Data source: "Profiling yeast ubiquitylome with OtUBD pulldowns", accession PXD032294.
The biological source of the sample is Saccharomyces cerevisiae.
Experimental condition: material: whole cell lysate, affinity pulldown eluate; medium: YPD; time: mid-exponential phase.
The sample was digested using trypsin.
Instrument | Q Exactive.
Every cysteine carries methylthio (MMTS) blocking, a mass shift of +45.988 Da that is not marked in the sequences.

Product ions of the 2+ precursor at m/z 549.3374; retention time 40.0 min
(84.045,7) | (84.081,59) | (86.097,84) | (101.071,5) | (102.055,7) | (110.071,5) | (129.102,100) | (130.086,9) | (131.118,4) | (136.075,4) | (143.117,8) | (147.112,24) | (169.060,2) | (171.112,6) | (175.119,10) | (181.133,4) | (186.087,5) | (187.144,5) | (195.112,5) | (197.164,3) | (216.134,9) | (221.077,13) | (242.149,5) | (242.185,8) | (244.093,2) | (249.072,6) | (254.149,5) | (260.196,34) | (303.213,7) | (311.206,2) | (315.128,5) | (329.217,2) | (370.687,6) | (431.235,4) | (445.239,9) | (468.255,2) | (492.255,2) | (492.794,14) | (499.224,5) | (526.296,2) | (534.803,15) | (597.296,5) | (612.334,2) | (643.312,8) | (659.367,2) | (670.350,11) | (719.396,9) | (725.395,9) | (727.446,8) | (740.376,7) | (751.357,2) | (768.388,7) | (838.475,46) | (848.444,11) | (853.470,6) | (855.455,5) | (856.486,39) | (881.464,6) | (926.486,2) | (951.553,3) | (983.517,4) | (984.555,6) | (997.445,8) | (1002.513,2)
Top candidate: IKEVRPDIK
Chance of being right: 99%
Mods: none
Formula: C49H88N14O14
Mass error: -0.2 ppm
Share of listed intensity explained: 61%
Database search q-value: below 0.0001
Residues whose order the peaks leave open: V4-D7
Peak identities:
ion	m/z
E-H2O immonium	84.045
K-NH3 immonium	84.081
L/I immonium	86.097
E immonium	102.055
y1-H2O	129.102
y1-NH3	130.086
y1	147.112
b2	242.185
y2	260.196
VRPD internal	468.255
y8++	492.794
y6	727.446
b7	838.475
y7	856.486
b8	951.553